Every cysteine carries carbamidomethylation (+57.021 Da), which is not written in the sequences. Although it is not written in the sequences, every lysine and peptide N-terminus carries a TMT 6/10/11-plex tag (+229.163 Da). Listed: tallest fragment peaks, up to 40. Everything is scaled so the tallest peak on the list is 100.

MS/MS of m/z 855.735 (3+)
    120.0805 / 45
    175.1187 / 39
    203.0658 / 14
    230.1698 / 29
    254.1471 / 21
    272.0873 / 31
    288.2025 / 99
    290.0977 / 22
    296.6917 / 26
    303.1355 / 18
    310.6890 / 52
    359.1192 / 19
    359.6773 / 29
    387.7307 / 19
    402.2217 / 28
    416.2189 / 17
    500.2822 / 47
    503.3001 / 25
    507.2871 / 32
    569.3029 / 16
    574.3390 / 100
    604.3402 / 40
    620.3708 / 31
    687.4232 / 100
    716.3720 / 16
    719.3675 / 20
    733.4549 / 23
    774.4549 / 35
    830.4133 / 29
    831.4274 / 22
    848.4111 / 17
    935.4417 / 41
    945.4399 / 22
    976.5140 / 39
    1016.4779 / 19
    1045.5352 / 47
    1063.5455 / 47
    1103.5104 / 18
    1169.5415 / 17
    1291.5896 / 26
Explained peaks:
- immonium F, 120.0805
- y1+, 175.1187
- internal SD, 203.0658
- tag ion, 230.1698
- internal SSD-H2O, 272.0873
- y2+, 288.2025
- internal SSD, 290.0977
- y4+, 500.2822
- b3+, 503.3001
- y5-H2O+, 569.3029
- b4+, 574.3390
- b5+, 687.4232
- y6-H2O+, 716.3720
- b6+, 774.4549
- y7-H2O+, 830.4133
- y8-H2O+, 945.4399
- b8+, 976.5140
- y9-H2O+, 1016.4779
- b9-H2O+, 1045.5352
- b9+, 1063.5455
- y10-H2O+, 1103.5104
- y12-H3PO4+, 1291.5896
Top hit: SVSAISSDSIS(ph)TSADNFSPDLR
Chance of being right: 0.85
Theoretical neutral mass: 2564.1846 Da | Intensity explained: 65% | Observed mass: 2564.183 Da

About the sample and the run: Species of origin: Rattus norvegicus. Sample conditions: strain: INS-1E; material: cell lysate; medium: Krebs-Ringer bicarbonate HEPES buffer; extract: TiO2 phosphopeptide-enriched; multiplexed conditions: high glucose 16.7 mM and low glucose 2.5 mM at 5, 30 and 60 min. Peptides were generated by digestion with trypsin. What were the spectra measured on? LTQ Orbitrap Elite.